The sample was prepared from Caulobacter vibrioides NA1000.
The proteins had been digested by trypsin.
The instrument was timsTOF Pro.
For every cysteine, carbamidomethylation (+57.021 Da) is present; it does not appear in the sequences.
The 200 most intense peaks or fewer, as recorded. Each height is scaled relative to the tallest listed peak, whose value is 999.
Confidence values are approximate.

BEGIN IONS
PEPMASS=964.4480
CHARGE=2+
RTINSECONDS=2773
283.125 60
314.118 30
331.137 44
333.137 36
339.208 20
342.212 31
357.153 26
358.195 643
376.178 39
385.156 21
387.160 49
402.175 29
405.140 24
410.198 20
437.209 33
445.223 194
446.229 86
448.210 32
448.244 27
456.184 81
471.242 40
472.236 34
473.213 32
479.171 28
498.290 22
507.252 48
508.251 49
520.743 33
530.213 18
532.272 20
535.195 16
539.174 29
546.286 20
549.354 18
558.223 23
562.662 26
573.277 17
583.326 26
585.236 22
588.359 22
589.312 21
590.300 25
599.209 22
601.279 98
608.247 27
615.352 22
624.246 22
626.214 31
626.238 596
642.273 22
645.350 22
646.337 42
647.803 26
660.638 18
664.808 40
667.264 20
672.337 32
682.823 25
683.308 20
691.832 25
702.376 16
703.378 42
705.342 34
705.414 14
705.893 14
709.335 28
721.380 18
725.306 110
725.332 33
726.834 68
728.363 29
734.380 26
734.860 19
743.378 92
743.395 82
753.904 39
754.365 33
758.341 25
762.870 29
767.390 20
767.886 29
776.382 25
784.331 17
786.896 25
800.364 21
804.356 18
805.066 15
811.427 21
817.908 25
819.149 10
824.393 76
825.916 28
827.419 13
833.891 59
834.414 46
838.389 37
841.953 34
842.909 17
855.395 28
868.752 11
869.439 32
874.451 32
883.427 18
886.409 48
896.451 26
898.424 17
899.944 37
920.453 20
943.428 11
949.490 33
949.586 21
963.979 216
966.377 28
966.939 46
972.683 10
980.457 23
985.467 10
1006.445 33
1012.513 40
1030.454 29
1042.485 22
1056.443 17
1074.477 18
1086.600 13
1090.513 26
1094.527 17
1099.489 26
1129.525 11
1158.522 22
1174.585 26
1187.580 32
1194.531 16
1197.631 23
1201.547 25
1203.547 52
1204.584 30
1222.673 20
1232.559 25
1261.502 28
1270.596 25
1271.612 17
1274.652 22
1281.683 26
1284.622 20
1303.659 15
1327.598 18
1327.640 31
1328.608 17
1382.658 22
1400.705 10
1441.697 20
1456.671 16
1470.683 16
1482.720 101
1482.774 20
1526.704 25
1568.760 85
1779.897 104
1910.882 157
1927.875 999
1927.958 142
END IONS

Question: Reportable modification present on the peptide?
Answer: No.

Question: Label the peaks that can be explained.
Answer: 626.238: y5, 725.306: y6 +V, 838.389: y7 +L, 985.467: y8 +F, 1042.485: y9 +G, 1270.596: y11 +LD, 1327.640: y12 +G, 1526.704: y14 +AQ, 331.137: b3 +QAM, 402.175: b4 +A, 473.213: b5 +A, 601.279: b6 +Q, 886.409: b9 +GLD, 943.428: b10 +G, 1090.513: b11 +F, 314.118: b3-NH3, 385.156: b4-NH3, 456.184: b5-NH3, 754.365: b8-NH3, 1284.622: b13-H2O, 1382.658: b14-NH3, 824.393: b16-H2O++, 445.223: a5, 573.277: a6, 1927.875: p, 446.229: a5 iso1

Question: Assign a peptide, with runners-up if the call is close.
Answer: QAMAAQGLDGFLVPHEDE 0.99

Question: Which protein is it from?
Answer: Xaa-pro aminopeptidase (CCNA_01593, A0A0H3C8H0), residues 23 to 40.

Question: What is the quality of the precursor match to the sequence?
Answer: +1.7 ppm, based on a calculated m/z of 964.4464.

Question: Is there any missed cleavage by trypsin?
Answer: Missed cleavages: none.

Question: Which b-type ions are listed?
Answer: b3, b4, b5, b6, b9, b10 and b11.